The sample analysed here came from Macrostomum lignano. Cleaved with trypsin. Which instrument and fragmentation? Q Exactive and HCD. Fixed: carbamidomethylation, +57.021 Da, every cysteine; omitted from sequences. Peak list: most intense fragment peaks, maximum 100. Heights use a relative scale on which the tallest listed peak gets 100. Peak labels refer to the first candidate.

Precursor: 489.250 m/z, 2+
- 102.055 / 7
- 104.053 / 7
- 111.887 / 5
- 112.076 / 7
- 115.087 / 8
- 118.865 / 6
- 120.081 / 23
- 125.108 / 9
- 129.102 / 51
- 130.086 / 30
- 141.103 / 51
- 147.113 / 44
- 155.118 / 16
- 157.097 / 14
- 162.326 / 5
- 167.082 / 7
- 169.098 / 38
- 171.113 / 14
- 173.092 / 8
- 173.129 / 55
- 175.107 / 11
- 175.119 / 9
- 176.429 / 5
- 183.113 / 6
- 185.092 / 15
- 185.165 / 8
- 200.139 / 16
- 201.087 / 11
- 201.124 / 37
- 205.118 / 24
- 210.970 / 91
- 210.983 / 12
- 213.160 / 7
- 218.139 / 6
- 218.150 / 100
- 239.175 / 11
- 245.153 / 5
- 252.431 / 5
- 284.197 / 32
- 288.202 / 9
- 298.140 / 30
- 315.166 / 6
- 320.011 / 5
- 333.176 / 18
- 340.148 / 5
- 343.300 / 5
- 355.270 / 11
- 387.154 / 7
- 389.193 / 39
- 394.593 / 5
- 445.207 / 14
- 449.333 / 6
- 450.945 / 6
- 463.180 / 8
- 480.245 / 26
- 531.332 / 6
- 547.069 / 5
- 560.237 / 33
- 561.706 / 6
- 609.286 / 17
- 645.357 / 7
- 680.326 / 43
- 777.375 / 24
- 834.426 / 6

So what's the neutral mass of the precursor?
976.485 Da. Working: subtract the proton mass 1.00728 from the m/z, then multiply by 2.

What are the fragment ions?
y1 +K: 147.113
y2 +A: 218.150
y3 +D: 333.176
y4 +F: 480.245
y5 +E: 609.286
y6 +A: 680.326
y7 +P: 777.375
y7++: 389.193
b2 +LS: 201.124
y1-H2O: 129.102
y1-NH3: 130.086
y2-H2O: 200.139
y3-H2O: 315.166
b2-H2O: 183.113
a2: 173.129
int PA-CO: 141.103
int SP-CO: 157.097
int SP-H2O: 167.082
int PA: 169.098
int AE-CO: 173.092
int SP: 185.092
int AE: 201.087
int PAE: 298.140
int PAEF: 445.207
int AEFD: 463.180
int PAEFD: 560.237
imm. E: 102.055
imm. F: 120.081

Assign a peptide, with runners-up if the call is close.
LSPAEFDAK
Assignment confidence: almost certain
Could also be: none

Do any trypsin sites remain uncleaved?
No missed sites.

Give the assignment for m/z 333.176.
At m/z 333.176 the ion is y3, which denotes the last 3 residues (DAK), charge 1+.

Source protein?
Serine hydroxymethyltransferase (A0A1I8GMD5), residues 39 to 47 (not unique: other genes encoding it, 4).

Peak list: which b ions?
b2.